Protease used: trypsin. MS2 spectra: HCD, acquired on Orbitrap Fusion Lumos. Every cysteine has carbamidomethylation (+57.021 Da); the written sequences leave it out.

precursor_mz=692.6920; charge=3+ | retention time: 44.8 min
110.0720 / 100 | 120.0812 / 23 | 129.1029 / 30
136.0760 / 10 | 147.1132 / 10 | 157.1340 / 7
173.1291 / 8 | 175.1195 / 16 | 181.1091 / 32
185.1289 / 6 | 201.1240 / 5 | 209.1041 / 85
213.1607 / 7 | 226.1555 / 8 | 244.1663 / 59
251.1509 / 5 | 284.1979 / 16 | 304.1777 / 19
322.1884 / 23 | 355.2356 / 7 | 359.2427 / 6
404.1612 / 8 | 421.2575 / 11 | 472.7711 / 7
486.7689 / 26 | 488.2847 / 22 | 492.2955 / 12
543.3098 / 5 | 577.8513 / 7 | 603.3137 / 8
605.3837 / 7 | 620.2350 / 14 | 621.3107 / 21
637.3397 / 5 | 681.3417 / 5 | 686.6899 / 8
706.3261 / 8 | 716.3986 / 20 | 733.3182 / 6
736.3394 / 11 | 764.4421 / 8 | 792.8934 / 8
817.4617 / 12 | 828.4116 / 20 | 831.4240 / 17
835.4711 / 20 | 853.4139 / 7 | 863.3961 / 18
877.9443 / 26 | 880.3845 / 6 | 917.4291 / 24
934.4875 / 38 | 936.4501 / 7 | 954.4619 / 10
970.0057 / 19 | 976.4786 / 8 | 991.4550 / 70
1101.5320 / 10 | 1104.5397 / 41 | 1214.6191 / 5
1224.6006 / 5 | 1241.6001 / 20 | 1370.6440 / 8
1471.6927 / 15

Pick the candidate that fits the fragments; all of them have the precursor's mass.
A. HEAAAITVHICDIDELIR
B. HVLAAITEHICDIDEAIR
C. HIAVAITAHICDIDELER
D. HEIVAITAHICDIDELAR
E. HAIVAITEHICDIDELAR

Best fit: E

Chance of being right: 99%
Ion assignments: y1 = 175.1195; y3 = 359.2427; y4 = 488.2847; y5 = 603.3137; y6 = 716.3986; y7 = 831.4240; y8 = 991.4550; y9 = 1104.5397; y10 = 1241.6001; y11 = 1370.6440; y12 = 1471.6927; y13(2+) = 792.8934; y14(2+) = 828.4116; y15(2+) = 877.9443; y16(2+) = 934.4875; y17(2+) = 970.0057; b2 = 209.1041; b3 = 322.1884; b4 = 421.2575; b5 = 492.2955; b6 = 605.3837; b8 = 835.4711; b9(2+) = 486.7689; b10(2+) = 543.3098; b3-H2O = 304.1777; b8-H2O = 817.4617; a2 = 181.1091; p-H2O(3+) = 686.6899; int. AI-CO = 157.1340; int. AI = 185.1289; int. IV = 213.1607; int. HI = 251.1509; int. AIV = 284.1979; int. AIVA = 355.2356; H immonium = 110.0720
Likely interfering peptide: KIGDEYFTFITDCKDPK, 3+, precursor 693.00. Ions: y1 = 147.1132; y2 = 244.1663; b7 = 853.4139; y7 = 863.3961; b8 = 954.4619; y8 = 976.4786; b9 = 1101.5320; b10 = 1214.6191; y10 = 1224.6006